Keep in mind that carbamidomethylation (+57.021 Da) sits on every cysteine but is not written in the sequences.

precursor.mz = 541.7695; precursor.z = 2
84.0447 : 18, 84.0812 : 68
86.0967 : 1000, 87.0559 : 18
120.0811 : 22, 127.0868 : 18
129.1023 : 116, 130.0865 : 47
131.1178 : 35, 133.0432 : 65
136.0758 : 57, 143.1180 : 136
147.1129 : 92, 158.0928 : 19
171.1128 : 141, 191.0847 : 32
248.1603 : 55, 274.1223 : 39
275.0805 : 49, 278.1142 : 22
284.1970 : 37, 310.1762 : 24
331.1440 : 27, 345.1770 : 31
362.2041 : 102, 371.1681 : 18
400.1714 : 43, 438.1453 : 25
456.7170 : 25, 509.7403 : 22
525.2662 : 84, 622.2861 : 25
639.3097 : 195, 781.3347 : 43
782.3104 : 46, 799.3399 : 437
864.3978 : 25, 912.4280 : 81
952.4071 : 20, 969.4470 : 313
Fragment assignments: 147.1129: y1, 248.1603: y2, 362.2041: y3, 525.2662: y4, 639.3097: y5, 799.3399: y6, 400.1714: y6^2, 912.4280: y7, 456.7170: y7^2, 969.4470: y8, 171.1128: b2, 284.1970: b3, 129.1023: y1-H2O, 130.0865: y1-NH3, 345.1770: y3-NH3, 622.2861: y5-NH3, 781.3347: y6-H2O, 782.3104: y6-NH3, 143.1180: a2, 274.1223: int(LC), 275.0805: int(CN), 278.1142: int(NY), 331.1440: int(GLC), 438.1453: int(CNY), 84.0812: immonium K-NH3, 86.0967: immonium L/I, 87.0559: immonium N, 133.0432: immonium C(cam), 136.0758: immonium Y
What it could be:
* LGLCNYNTK [firm]
Elemental formula: C46H75N13O15S
Matched intensity: 93%
Backbone bonds with an ion: 8 of 8
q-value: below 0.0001
Neutral mass: 1081.524 Da

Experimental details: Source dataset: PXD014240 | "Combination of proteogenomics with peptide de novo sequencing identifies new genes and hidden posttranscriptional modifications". This sample is of Sordaria macrospora origin. Experimental condition: strain: R19027 (wild type); genotype: wild type; genome: PRJNA391581; material: mycelium; time: 7 days; medium: BMM liquid medium; method: trypsin digestion, pH 8. Enzyme: trypsin.